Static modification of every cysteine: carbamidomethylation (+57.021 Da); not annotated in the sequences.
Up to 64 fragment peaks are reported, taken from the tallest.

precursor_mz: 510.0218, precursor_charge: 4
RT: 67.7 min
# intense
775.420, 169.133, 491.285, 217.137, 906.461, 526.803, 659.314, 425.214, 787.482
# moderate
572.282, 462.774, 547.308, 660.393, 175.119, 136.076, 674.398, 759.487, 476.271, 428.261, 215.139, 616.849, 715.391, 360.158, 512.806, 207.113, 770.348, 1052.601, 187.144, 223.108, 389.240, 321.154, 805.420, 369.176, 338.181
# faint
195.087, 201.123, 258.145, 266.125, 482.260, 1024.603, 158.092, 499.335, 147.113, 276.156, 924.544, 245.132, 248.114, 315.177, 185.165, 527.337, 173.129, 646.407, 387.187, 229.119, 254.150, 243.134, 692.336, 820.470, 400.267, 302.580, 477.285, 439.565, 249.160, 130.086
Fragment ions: 175.12: y1, 338.18: y2, 425.21: y3, 572.28: y4, 659.31: y5, 315.18: b3, 158.09: b3^2, 428.26: b4, 674.40: b6, 787.48: b7, 924.54: b8, 462.77: b8^2, 491.29: b9^2, 1052.60: b10, 526.80: b10^2, 321.15: y2-17, 770.35: y6-17, 616.85: b12-18^2, 400.27: a4, 646.41: a6, 759.49: a7, 1024.60: a10, 187.14: internal-TI-28, 195.09: internal-HG, 215.14: internal-TI, 266.13: internal-HGA, 136.08: Imm-Y
Leading candidate: RGTIVFLHGAPTQSFSYR
Confidence in the match: 99%
Mods: none | Monoisotopic mass: 2036.0592 Da | Share of listed intensity explained: 50% | Bond coverage: 12 of 17 | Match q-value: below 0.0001 | Protein match: Haloalkane dehalogenase 2 (KK1_034706, A0A151RMT1) | Species: Cajanus cajan | Stretches of unproven order: R1-T3, V5-F6, P11-Q13

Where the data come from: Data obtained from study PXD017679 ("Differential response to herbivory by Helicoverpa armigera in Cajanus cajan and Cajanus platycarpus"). Material from Cajanus cajan was analysed. Recorded for this sample: material: leaf. Proteins were cut into peptides with trypsin. Acquisition instrument: Q Exactive HF.